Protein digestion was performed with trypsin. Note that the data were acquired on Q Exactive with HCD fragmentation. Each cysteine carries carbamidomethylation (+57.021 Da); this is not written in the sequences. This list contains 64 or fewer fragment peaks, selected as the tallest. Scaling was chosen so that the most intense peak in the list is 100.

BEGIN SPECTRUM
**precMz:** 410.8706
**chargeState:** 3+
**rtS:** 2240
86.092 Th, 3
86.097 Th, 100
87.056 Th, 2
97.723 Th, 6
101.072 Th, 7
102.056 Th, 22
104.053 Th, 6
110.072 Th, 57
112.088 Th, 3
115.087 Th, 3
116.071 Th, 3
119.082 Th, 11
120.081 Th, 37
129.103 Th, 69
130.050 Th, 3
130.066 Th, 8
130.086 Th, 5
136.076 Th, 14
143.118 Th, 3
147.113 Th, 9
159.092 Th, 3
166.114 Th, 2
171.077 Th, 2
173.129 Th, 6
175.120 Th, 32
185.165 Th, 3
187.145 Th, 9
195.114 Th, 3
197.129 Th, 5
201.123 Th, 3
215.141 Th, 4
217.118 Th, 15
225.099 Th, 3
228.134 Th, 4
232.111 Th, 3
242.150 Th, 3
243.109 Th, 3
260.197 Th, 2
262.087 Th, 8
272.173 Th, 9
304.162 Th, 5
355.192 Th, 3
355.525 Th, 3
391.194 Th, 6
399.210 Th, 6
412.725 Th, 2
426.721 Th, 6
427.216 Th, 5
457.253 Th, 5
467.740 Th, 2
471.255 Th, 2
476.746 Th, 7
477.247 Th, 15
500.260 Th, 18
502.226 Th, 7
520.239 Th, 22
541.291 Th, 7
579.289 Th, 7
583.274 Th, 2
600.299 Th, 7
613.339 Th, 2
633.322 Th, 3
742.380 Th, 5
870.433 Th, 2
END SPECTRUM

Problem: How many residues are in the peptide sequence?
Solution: The peptide has 10 residues.

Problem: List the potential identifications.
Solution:
#1 TCVQEITSHR [99%]

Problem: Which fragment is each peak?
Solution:
mz,ion
86.097,imm. L/I
101.072,imm. Q
102.056,imm. E
110.072,imm. H
112.088,imm. R-NH3
175.120,y1
187.145,internal-IT-CO
197.129,internal-IT-H2O
215.141,internal-IT
225.099,internal-SH
228.134,internal-VQ
262.087,b2
399.210,y3
426.721,y7-H2O++
427.216,y7-NH3++
476.746,y8-NH3++
500.260,y4
520.239,b9-NH3++
613.339,y5
742.380,y6
870.433,y7

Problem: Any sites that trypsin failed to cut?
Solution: Zero.